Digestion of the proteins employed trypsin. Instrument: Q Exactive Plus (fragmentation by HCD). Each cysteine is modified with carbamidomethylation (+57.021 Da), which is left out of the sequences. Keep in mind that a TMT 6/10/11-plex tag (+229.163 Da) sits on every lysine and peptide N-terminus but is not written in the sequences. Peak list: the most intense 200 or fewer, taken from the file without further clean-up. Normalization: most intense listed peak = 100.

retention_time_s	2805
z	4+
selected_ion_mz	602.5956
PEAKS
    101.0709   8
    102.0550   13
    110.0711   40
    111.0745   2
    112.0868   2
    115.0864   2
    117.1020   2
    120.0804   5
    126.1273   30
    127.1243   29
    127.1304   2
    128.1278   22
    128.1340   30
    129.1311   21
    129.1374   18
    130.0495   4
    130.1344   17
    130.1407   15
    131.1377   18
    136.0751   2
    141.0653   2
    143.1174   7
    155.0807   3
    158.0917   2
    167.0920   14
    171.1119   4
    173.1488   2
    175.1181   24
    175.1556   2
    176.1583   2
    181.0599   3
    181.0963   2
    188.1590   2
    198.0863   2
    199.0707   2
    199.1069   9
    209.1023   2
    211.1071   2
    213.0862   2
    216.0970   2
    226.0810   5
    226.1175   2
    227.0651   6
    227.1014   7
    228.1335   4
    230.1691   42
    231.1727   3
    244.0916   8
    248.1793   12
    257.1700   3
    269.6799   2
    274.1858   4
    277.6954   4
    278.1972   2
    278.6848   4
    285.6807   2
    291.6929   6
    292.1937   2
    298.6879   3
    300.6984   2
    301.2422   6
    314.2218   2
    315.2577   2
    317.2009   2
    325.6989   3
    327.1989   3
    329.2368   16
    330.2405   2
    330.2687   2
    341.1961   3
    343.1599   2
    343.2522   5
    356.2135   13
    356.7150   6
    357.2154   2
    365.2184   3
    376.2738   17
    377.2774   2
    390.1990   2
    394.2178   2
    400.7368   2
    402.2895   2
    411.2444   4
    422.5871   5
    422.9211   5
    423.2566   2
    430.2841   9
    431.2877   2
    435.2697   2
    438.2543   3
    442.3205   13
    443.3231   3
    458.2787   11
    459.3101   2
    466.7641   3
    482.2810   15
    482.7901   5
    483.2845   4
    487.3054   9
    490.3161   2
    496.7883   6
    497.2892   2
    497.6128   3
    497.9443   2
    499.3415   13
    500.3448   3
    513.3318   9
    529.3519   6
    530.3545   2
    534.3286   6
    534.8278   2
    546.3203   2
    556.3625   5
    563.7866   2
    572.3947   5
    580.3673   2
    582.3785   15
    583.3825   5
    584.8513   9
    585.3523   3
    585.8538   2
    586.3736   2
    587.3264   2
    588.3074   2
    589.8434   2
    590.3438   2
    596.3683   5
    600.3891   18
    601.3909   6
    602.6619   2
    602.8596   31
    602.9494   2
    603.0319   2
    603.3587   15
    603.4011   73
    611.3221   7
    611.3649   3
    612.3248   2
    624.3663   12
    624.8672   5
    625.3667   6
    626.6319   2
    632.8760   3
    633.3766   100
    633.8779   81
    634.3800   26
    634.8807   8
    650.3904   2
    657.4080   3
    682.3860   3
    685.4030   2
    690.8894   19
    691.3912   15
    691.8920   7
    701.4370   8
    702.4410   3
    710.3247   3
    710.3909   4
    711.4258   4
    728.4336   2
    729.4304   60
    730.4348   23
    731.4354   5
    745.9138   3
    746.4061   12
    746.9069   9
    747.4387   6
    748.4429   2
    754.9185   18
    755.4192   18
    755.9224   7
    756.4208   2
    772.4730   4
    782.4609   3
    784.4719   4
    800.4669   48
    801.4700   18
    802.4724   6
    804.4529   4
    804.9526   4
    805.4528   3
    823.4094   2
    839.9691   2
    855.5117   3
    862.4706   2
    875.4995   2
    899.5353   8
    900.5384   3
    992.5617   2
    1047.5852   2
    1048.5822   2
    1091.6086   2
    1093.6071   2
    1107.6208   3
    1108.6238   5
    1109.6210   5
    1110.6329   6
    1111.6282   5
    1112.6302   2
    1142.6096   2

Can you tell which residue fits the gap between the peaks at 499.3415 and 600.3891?
The separation is 101.0476, consistent with threonine (T) at residue mass 101.0477.

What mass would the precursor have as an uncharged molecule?
The expression (m/z − 1.00728) × 4 evaluates to 2406.353 Da.

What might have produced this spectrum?
1. VLGTEAVQDPTKVEAHVR (99%)

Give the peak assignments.
101.0709 imm. Q, 102.0550 imm. E, 110.0711 imm. H, 111.0745 imm. H M+1, 112.0868 imm. R-NH3, 126.1273 reporter, 127.1243 reporter, 127.1304 reporter, 128.1278 reporter, 128.1340 reporter, 129.1311 reporter, 129.1374 reporter, 130.1344 reporter, 130.1407 reporter, 131.1377 reporter, 143.1174 int LG-CO, 158.0917 y(1)-NH3, 171.1119 int LG, 175.1181 y(1), 181.0963 int PT-H2O, 199.1069 int PT, 209.1023 int AH, 213.0862 int DP, 216.0970 int QD-CO, 228.1335 int VQ, 230.1691 whole tag, 231.1727 whole tag M+1, 244.0916 int QD, 274.1858 y(2), 301.2422 a(1), 329.2368 b(1), 330.2405 b(1) M+1, 343.1599 int VQD, 394.2178 y(3)-NH3, 411.2444 y(3), 422.5871 y(9)+++, 422.9211 y(9)+++ M+1, 423.2566 y(9)+++ M+2, 442.3205 b(2), 443.3231 b(2) M+1, 459.3101 int TK, 482.2810 y(4), 483.2845 y(4) M+1, 499.3415 b(3), 500.3448 b(3) M+1, 534.3286 y(7)++, 534.8278 y(7)++ M+1, 556.3625 int PTK, 572.3947 a(4), 582.3785 b(4)-H2O, 583.3825 b(4)-H2O M+1, 584.8513 y(8)++, 585.3523 y(8)++ M+1, 585.8538 y(8)++ M+2, 586.3736 int KVE, 600.3891 b(4), 601.3909 b(4) M+1, 611.3221 y(5), 612.3248 y(5) M+1, 624.3663 y(9)-H2O++, 624.8672 y(9)-H2O++ M+1, 625.3667 y(9)-H2O++ M+2, 633.3766 y(9)++, 633.8779 y(9)++ M+1, 634.3800 y(9)++ M+2, 634.8807 y(9)++ M+3, 657.4080 int KVEA, 690.8894 y(10)++, 691.3912 y(10)++ M+1, 691.8920 y(10)++ M+2, 701.4370 a(5), 702.4410 a(5) M+1, 710.3909 y(6), 711.4258 b(5)-H2O, 729.4304 b(5), 730.4348 b(5) M+1, 731.4354 b(5) M+2, 745.9138 y(11)-H2O++, 746.4061 y(11)-NH3++, 746.9069 y(11)-NH3++ M+1, 754.9185 y(11)++, 755.4192 y(11)++ M+1, 755.9224 y(11)++ M+2, 756.4208 y(11)++ M+3, 772.4730 a(6), 782.4609 b(6)-H2O, 784.4719 int PTKVE, 800.4669 b(6), 801.4700 b(6) M+1, 802.4724 b(6) M+2, 804.4529 y(12)++, 804.9526 y(12)++ M+1, 805.4528 y(12)++ M+2, 839.9691 y(13)++, 855.5117 int PTKVEA, 899.5353 b(7), 900.5384 b(7) M+1, 1108.6238 b(17)-NH3++, 1142.6096 b(9)

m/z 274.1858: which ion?
At m/z 274.1858: y(2), corresponding to the last 2 residues (VR), charge 1+.

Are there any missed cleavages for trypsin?
Yes; the enzyme missed 1, after K12.